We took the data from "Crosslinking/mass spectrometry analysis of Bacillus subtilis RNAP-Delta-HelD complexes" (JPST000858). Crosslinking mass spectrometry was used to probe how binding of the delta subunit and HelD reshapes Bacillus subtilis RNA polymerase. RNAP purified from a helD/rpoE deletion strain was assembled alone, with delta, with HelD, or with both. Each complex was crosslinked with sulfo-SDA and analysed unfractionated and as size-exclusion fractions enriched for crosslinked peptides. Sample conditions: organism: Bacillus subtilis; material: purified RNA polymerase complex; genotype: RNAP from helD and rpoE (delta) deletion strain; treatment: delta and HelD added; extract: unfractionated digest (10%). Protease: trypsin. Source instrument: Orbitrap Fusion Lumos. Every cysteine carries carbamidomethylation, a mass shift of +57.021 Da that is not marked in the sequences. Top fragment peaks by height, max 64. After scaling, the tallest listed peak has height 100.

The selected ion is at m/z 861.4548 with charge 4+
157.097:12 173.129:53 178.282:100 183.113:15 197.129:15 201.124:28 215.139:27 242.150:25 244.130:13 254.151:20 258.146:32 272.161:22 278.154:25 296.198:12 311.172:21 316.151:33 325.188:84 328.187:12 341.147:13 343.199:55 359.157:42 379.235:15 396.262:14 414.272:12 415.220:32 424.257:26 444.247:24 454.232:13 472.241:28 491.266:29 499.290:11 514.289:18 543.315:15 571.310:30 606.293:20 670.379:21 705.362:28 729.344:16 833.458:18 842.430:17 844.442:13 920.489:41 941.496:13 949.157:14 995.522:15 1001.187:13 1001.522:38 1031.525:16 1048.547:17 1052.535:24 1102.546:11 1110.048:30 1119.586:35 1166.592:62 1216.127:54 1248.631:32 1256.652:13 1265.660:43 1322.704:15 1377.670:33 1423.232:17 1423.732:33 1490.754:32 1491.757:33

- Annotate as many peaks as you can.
  157.097 [int(VG)], 173.129 [int(TV-CO)], 183.113 [int(TV-H2O)], 197.129 [int(IT-H2O)], 201.124 [int(TV)], 215.139 [int(IT)], 242.150 [b3+], 244.130 [int(DK)], 254.151 [int(GIT-H2O)], 258.146 [int(TVG)], 272.161 [int(GIT)], 278.154 [y2+], 316.151 [int(SDI)], 325.188 [b4-H2O+], 328.187 [int(DIV)], 343.199 [b4+], 359.157 [int(DDK)], 415.220 [int(VSDI)], 424.257 [b5-H2O+], 472.241 [int(LDDK)], 491.266 [y4+], 499.290 [b6+], 606.293 [y5+], 705.362 [y6+], 833.458 [y7+], 920.489 [y8+], 949.157 [y25+++], 1001.187 [y27+++], 1001.522 [y27+++ isotope], 1031.525 [y9-NH3+], 1048.547 [y9+], 1052.535 [y18++], 1110.048 [y19++], 1119.586 [y10+], 1166.592 [y20++], 1216.127 [y21++], 1248.631 [y11+], 1256.652 [y22-H2O++], 1265.660 [y22++], 1377.670 [y12+], 1423.232 [y25++], 1423.732 [y25++ isotope], 1490.754 [y13+], 1491.757 [y13+ isotope]

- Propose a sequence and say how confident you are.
  AGITVGVSDIVVLDDKQEILEEAQSKVDNVMK
Reliability: 99%
Other possibilities: none close

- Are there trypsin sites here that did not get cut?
  2, namely after K16 and K26.

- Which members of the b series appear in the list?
  b3, b4 and b6.

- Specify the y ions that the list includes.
  y2, y4, y5, y6, y7, y8, y9, y10, y11, y12, y13, y18, y19, y20, y21, y22, y25 and y27.